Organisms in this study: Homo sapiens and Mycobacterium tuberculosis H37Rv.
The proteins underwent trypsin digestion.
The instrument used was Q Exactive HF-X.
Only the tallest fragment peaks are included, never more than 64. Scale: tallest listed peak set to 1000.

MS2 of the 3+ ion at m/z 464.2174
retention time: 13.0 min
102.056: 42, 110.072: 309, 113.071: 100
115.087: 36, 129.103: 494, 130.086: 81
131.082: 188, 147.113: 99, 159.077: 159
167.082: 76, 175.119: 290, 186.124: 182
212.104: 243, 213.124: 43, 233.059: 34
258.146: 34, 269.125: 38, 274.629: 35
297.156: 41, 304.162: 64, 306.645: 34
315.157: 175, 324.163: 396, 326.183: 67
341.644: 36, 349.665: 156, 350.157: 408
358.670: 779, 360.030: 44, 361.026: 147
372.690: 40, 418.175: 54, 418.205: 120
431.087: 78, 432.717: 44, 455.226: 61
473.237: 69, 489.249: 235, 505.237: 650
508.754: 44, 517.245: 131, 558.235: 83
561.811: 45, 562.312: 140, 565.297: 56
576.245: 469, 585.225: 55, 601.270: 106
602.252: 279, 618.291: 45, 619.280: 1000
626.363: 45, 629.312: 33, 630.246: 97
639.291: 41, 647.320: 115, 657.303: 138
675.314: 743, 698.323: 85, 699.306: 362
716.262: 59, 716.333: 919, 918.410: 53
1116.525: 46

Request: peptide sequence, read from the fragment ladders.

For the precursor at m/z 464.2174 in charge state 3+, the neutral mass is 1389.630 Da.

y ladder as read from the C-terminus, with water plus a proton (19.018) as the base:
y1 175.119: +156.101 = R
y2 304.162: +129.043 = E
y3 418.205: +114.043 = N
y4 505.237: +87.032 = S
y5 619.280: +114.043 = N
y6 716.333: +97.053 = P
y8 918.410: +202.077 = possibly A + M, or D + S, or T + T
Intact peptide (MH+) less the final y ion: 472.23 = a gap (residues unknown)

Reading the b ions from the N-terminus, with a proton (1.007) as the start:
b2 159.077: +158.070 = possibly A + S, or G + T
b(n) 473.237: +314.160 = possibly K + W
b(n) 576.245: +103.008 = C
b(n) 675.314: +99.069 = V

Result: <gap 158.070><gap 314.160>CVPNSNER, incomplete where a mass is shown.

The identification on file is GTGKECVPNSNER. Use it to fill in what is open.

GT accounts for the 158.070 gap (calc. 158.069).
GKE accounts for the 314.160 gap (calc. 314.159).
Total: 1389.631 Da calculated, 1389.630 Da from the precursor.

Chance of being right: 99%
Fragment annotation:
102.06	E immonium
131.08	a2
159.08	b2
175.12	y1
186.12	GK internal
212.10	PN internal
233.06	EC internal
258.15	KE internal
304.16	y2
326.18	b4-H2O
349.67	y6-H2O^2
350.16	y6-NH3^2
358.67	y6^2
418.18	GKEC internal
418.21	y3
455.23	b5-H2O
473.24	b5
505.24	y4
558.24	b6-H2O
576.25	b6
601.27	y5-H2O
602.25	y5-NH3
619.28	y5
647.32	a7
657.30	b7-H2O
675.31	b7
698.32	y6-H2O
699.31	y6-NH3
716.33	y6
918.41	y8